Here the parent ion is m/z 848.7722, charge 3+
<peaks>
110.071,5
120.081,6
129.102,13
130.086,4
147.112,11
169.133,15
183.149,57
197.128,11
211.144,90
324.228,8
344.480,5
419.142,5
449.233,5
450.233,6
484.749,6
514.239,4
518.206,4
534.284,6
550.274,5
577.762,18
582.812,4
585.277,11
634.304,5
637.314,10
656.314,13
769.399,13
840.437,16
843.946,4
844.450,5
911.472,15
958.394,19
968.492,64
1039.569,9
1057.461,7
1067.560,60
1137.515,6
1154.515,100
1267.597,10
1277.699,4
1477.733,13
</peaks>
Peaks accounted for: y1 +K (147.112) | y4 +TSN (449.233) | y6 +ST (637.314) | y8 +C(cys)V (958.394) | y9 +V (1057.461) | y10 +P (1154.515) | y10^2+ (577.762) | y11 +I (1267.597) | y11^2+ (634.304) | y13 +PI (1477.733) | b5 (514.239) | b6 +A (585.277) | b7 +A (656.314) | b8 +I (769.399) | b9 +A (840.437) | b10 +A (911.472) | b11 +G (968.492) | b11^2+ (484.749) | b12 +V (1067.560) | b12^2+ (534.284) | b13^2+ +P (582.812) | b14 +I (1277.699) | y1-H2O (129.102) | y1-NH3 (130.086) | a12 (1039.569) | internal VP-CO (169.133) | internal PI-CO (183.149) | internal VP (197.128) | internal PI (211.144) | internal PII (324.228) | internal PVC(cys) (419.142) | internal PVC(cys)V (518.206) | immonium H (110.071) | immonium F (120.081)
Likeliest peptide: TGAFHAAIAAGVPIIPVC(cys)VSTTSNK [very likely, 85%]
Monoisotopic mass: 2543.2876 Da | Explained intensity: 95% | Backbone bonds with an ion: 16 of 24 | Protein: 1-acyl-sn-glycerol-3-phosphate acyltransferase (plsC, P26647) | Measured neutral mass: 2543.295 Da | Residues the ladder does not order: T1-H5, C18-V19, S20-T21, T22-N24

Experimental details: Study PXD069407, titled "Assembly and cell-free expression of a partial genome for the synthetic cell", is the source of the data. A multicistronic plasmid carrying several genes relevant to a synthetic cell, forming a partial minimal genome, was expressed in the recombinant PURE cell-free system. Experimental condition: material: cell-free expression reaction (PURE system); time: 16 h at 37 °C; extract: tryptic digest. Digested with trypsin. The mass spectrometer used for acquisition was Q Exactive.